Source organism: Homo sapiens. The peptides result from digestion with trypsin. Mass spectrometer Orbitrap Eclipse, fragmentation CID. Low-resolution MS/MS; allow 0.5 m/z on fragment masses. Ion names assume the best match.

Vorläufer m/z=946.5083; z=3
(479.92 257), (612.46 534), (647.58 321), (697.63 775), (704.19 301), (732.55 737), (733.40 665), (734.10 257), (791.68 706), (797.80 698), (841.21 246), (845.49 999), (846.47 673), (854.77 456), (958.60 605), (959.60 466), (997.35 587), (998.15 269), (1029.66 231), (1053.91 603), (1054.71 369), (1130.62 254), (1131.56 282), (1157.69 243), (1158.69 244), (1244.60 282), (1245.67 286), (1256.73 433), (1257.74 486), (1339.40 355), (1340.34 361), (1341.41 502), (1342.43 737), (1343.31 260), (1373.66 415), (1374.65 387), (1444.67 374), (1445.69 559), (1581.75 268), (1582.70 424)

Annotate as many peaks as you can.
m/z 845.49: y7 or b6
m/z 697.63: b11^2
m/z 791.68: y14^2
m/z 797.80: b13^2
m/z 958.60: b7 or y8
m/z 1053.91: b18^2
m/z 997.35: y18^2 or b17^2
m/z 854.77: b14^2
m/z 1256.73: b10
m/z 1373.66: y12
m/z 1374.65: y12+i
m/z 1444.67: y13
m/z 1244.60: y11
m/z 1581.75: y14
m/z 479.92: y8^2 or b7^2
m/z 1130.62: y10
m/z 841.21: y15^2
m/z 1157.69: b9
m/z 1029.66: b8

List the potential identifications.
1. (tmtpro)-LGELGAIAQVHAENGDIIAQEQTR (0.99)

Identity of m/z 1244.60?
Identity of m/z 1244.60: y11 - the last 11 residues (NGDIIAQEQTR), charge 1+.

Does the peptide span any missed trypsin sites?
None present.